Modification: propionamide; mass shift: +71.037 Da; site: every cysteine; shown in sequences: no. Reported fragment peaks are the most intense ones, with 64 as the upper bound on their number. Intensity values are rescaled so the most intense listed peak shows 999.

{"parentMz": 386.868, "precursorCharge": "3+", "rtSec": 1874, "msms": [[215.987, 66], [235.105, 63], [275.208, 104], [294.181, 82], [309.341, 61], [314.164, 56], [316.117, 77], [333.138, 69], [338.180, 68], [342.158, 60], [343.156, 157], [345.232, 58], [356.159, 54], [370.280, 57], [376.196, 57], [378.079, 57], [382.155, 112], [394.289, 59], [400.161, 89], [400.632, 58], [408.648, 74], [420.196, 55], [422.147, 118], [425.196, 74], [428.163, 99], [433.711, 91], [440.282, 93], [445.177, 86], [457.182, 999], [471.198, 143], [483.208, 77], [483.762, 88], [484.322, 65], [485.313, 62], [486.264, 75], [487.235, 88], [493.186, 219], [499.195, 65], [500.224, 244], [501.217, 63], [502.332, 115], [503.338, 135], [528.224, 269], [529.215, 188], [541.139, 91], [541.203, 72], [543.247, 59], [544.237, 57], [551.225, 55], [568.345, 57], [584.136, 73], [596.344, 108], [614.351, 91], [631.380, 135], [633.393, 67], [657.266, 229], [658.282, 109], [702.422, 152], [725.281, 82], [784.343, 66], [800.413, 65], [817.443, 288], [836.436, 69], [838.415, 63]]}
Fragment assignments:
m/z 275.208: y2
m/z 314.164: a3
m/z 316.117: int DAE
m/z 342.158: b3
m/z 370.280: y3-H2O
m/z 400.161: int HFD
m/z 457.182: b4
m/z 471.198: int HFDA
m/z 485.313: y4-NH3
m/z 500.224: a5
m/z 502.332: y4
m/z 528.224: b5
m/z 614.351: y5-NH3
m/z 631.380: y5
m/z 657.266: b6
m/z 702.422: y6
m/z 800.413: y7-NH3
m/z 817.443: y7
Peptide: GHFDAENIKK
Reliability: 98%
Mods: none; Formula: C51H79N15O16; Backbone bonds with an ion: 5 of 9; From protein: Spectrin alpha chain, non-erythrocytic 1 (SPTAN1, Q13813); Protein positions: 748-757; Specificity: one end was not made by the enzyme; Residues the ladder does not order: G1-F3, N7-I8

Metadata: The sample material stems from Homo sapiens. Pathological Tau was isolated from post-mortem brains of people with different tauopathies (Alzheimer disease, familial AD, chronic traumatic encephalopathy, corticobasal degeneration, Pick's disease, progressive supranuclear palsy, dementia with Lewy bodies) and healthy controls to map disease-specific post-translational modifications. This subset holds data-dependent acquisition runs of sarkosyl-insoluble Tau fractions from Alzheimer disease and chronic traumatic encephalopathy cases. Recorded for this sample: material: cerebral cortex; clinical group: Alzheimer disease; extract: sarkosyl-insoluble fraction. Proteins were digested with trypsin. Mass spectrometer used: timsTOF Pro.